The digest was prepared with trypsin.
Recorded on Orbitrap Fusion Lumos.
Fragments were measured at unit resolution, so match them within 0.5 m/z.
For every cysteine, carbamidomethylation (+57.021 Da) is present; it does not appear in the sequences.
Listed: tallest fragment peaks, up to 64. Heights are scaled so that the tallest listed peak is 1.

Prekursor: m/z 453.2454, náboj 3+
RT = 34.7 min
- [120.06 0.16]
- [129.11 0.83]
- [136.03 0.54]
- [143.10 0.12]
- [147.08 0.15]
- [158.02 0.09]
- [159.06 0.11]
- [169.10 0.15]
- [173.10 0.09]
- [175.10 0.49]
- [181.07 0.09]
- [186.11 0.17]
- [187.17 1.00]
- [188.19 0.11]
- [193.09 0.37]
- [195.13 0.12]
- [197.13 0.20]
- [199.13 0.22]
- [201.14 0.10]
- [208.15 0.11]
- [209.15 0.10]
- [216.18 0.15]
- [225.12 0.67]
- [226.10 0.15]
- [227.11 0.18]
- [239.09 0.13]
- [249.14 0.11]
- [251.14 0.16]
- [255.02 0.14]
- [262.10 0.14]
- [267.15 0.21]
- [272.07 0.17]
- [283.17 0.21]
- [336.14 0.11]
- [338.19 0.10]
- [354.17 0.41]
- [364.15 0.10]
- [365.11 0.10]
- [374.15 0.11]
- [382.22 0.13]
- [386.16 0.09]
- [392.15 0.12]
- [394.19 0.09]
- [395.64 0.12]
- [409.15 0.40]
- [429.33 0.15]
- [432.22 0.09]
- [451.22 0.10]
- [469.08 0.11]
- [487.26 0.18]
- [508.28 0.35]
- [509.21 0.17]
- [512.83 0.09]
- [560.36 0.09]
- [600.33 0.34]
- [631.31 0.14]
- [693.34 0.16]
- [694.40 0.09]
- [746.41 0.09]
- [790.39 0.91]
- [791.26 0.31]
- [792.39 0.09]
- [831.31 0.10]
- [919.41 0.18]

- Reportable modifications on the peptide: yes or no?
  No, nothing to report.

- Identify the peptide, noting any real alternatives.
  TLSHEPGKVFSR, almost certain

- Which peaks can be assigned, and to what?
  immonium F at 120.06 | y1-NH3 at 158.02 | y1 at 175.10 | a2 at 187.17 | y2 at 262.10 | y3-NH3 at 392.15 | y7++ at 395.64 | y3 at 409.15 | y4 at 508.28 | y6 at 693.34 | y6 iso1 at 694.40 | y7 at 790.39 | y7 iso1 at 791.26 | y8 at 919.41